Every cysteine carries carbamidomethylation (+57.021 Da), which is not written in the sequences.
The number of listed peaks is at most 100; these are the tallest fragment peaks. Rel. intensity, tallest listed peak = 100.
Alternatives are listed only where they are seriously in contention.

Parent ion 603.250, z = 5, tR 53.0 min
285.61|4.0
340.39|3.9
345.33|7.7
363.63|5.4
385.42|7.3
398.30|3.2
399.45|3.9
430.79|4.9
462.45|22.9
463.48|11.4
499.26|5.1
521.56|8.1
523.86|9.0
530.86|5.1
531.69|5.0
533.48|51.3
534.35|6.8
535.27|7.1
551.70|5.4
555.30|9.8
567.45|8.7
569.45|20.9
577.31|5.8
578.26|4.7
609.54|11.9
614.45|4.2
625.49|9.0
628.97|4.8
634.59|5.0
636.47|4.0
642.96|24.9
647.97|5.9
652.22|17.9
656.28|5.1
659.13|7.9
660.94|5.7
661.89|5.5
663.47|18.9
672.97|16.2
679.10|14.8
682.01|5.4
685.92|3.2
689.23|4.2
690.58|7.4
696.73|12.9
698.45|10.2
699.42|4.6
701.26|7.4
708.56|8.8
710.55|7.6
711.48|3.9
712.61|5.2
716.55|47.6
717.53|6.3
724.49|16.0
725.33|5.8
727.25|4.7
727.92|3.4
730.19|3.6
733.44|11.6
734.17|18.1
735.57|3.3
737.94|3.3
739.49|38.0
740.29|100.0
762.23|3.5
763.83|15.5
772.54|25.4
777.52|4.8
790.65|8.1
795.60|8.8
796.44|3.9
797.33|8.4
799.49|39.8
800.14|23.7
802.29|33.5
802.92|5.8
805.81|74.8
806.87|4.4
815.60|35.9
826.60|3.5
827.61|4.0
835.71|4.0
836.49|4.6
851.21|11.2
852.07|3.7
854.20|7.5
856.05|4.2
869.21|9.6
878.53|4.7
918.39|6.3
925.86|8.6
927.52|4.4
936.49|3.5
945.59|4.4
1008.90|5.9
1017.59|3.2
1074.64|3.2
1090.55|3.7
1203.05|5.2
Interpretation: SHCIAEVENDEMPADLPSLAADFVESK with a potassium ion in place of a proton (+37.956 Da); the site is not settled
Match confidence: 90%
Protein's organism: Homo sapiens
Fragment annotation: 385.42 b3, 462.45 y4, 569.45 b5, 609.54 y5, 642.96 b11^2, 698.45 b6, 699.42 b6 13C, 708.56 b12^2, 724.49 y6, 725.33 y6 13C, 790.65 y15-18^2, 795.60 y7, 796.44 y7 13C, 797.33 b7, 799.49 y15^2, 869.21 b15^2, 925.86 b16^2

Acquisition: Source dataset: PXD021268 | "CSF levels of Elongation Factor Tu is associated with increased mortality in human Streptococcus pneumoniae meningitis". Source species: Homo sapiens. Experimental condition: material: cerebrospinal fluid; clinical group: pneumococcal meningitis; time: hospital admission, before antibiotics. The protease used was trypsin. The mass spectrometer used was LTQ Orbitrap, with CID as the fragmentation method. Fragment masses are of low resolution, good to about 0.5 m/z.